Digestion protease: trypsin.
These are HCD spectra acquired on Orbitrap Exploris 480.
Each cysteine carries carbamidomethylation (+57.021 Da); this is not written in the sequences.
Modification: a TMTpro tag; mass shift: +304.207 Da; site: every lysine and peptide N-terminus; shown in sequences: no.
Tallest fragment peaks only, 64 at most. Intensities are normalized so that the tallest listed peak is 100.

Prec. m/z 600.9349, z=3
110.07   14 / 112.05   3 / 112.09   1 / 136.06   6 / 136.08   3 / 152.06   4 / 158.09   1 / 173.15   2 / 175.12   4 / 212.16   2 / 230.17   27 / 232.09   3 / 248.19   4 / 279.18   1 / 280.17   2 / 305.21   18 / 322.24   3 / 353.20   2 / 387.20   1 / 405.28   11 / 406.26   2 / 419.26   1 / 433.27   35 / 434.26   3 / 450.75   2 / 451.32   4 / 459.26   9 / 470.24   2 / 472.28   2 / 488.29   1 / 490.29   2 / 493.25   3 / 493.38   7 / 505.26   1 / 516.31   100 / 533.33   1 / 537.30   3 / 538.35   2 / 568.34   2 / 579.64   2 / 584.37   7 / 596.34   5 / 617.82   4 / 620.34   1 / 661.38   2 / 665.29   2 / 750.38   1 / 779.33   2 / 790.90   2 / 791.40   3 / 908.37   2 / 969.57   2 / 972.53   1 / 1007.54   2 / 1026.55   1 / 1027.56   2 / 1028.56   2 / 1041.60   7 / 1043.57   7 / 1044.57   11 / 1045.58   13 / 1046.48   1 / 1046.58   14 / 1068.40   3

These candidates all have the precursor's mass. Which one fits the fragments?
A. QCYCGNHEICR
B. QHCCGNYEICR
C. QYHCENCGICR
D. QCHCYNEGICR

C, namely QYHCENCGICR. How many b and y ions match? 2 for A, 2 for B, 8 for C and 3 for D.

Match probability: 0.99
Peak identities:
433.27 → b1
305.21 → tag ion
110.07 → Imm-H
405.28 → a1
596.34 → b2
175.12 → y1
1068.40 → y8
136.08 → Imm-Y
779.33 → y6
568.34 → a2
908.37 → y7
665.29 → y5
112.09 → Imm-R-NH3
505.26 → y4
158.09 → y1-NH3